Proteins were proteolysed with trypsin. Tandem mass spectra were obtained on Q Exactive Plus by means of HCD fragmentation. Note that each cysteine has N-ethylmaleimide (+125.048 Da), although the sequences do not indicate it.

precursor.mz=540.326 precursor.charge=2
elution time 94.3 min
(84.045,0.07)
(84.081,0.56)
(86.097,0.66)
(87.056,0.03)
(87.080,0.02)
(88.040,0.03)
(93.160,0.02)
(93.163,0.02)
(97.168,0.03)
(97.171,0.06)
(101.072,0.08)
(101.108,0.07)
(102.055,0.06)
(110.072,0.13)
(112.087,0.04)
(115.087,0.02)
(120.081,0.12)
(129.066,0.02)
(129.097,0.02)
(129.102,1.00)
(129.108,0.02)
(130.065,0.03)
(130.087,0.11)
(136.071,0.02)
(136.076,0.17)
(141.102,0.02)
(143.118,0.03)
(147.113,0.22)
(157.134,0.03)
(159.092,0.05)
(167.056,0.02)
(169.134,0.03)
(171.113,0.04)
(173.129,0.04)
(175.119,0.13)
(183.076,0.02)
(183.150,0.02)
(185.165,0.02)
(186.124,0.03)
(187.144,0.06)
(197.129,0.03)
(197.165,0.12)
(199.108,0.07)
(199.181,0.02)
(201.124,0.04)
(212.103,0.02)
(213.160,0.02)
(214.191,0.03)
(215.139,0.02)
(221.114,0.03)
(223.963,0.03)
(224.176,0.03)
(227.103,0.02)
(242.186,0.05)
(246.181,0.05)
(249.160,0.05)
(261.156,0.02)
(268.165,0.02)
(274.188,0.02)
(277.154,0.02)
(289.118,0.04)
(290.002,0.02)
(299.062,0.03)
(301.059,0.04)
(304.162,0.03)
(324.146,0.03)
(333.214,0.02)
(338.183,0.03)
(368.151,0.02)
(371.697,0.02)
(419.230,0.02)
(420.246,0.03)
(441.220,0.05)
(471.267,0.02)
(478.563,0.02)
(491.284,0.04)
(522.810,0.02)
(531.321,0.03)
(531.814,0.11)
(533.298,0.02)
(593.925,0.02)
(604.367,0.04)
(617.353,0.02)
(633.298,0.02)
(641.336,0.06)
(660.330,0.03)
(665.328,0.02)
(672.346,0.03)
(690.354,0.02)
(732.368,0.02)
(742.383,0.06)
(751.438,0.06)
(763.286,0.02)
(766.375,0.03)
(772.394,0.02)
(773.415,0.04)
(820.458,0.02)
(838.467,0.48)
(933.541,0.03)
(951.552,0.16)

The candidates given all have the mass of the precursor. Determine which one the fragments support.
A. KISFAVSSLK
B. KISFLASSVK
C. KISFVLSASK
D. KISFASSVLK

Answer: B (KISFLASSVK). Count the b and y ions that match: 8 for A, 11 for B, 7 for C and 8 for D.

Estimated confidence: 0.99
Ion assignments:
84.081: Imm-K-NH3
86.097: Imm-L/I
101.108: a1+
120.081: Imm-F
129.102: y1-H2O+
130.087: y1-NH3+
147.113: y1+
214.191: a2+
224.176: b2-H2O+
242.186: b2+
246.181: y2+
333.214: y3+
419.230: internal-SFLA
420.246: y4+
491.284: y5+
531.321: prec-H2O++
531.814: prec-NH3++
604.367: y6+
751.438: y7+
820.458: y8-H2O+
838.467: y8+
933.541: b9+
951.552: y9+